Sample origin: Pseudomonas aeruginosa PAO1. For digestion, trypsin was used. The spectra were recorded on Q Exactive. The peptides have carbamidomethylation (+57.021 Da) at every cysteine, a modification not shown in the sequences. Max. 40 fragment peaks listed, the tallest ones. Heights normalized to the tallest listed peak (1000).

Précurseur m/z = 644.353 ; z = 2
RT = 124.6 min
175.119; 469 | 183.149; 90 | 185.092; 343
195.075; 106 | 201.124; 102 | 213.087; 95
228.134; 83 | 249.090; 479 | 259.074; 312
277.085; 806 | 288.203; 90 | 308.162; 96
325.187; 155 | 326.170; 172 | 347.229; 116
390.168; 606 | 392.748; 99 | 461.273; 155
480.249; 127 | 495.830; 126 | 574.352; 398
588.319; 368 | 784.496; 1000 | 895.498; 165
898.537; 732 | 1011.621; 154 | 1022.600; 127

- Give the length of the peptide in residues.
  Length: 11 residues.

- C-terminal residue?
  K, lysine.

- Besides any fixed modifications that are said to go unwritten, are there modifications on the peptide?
  The answer is yes: oxidation on M1.

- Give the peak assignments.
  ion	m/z
int SI	201.124
b2-CH4SO	213.087
int IN	228.134
a2	249.090
b2-H2O	259.074
b2	277.085
int INP	325.187
b3-CH4SO	326.170
y3	347.229
b3	390.168
y7²⁺	392.748
y4	461.273
y5	574.352
y7	784.496
y8	898.537
y9	1011.621

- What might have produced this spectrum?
  M[Oxidation]EINPILNSIK
Confidence: confident

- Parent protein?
  Peptide chain release factor 2 (prfB, E1JGJ8), residues 1 to 11.

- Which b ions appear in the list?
  b2 and b3.